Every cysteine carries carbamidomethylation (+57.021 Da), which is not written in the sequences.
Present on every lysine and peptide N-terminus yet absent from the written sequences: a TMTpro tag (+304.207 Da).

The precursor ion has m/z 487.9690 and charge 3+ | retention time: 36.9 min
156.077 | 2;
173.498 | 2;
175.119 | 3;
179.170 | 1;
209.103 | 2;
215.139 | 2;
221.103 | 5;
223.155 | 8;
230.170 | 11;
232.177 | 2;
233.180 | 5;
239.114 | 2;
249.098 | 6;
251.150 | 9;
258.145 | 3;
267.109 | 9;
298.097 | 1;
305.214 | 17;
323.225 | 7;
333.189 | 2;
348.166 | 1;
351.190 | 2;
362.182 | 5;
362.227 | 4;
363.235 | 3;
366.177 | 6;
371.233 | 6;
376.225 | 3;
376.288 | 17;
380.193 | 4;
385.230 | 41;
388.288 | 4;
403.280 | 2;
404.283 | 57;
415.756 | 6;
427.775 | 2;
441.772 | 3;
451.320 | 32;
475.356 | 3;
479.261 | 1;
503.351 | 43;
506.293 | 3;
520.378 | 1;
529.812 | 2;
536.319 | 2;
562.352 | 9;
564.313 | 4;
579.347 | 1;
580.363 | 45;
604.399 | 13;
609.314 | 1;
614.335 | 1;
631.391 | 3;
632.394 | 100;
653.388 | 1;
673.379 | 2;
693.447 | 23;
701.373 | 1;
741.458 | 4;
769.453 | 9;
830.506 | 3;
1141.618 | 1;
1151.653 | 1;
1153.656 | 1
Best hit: VVEHLEK
Probability: 0.99
Calculated monoisotopic mass: 1460.8848 Da | Precursor error: +0.2 ppm | Bonds covered: 6 of 6 | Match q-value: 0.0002
Fragment matches:
451.320  y1 +K
580.363  y2 +E
693.447  y3 +L
830.506  y4 +H
415.756  y4++
529.812  y6++ +VE
404.283  b1 +V
503.351  b2 +V
632.394  b3 +E
769.453  b4 +H
385.230  b4++
441.772  b5++ +L
506.293  b6++ +E
562.352  y2-H2O
376.225  b4-H2O++
376.288  a1
475.356  a2
604.399  a3
741.458  a4
223.155  internal-HL-CO
239.114  internal-EH-CO
249.098  internal-EH-H2O
251.150  internal-HL
267.109  internal-EH
348.166  internal-VEH-H2O
362.182  internal-EHL-H2O
366.177  internal-VEH
380.193  internal-EHL
479.261  internal-VEHL
305.214  tag ion

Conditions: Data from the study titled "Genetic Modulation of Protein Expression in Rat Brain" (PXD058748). This sample is of Rattus norvegicus origin. Experimental condition: material: whole brain. Proteins were subjected to digestion with trypsin. Instrument: Orbitrap Fusion, HCD.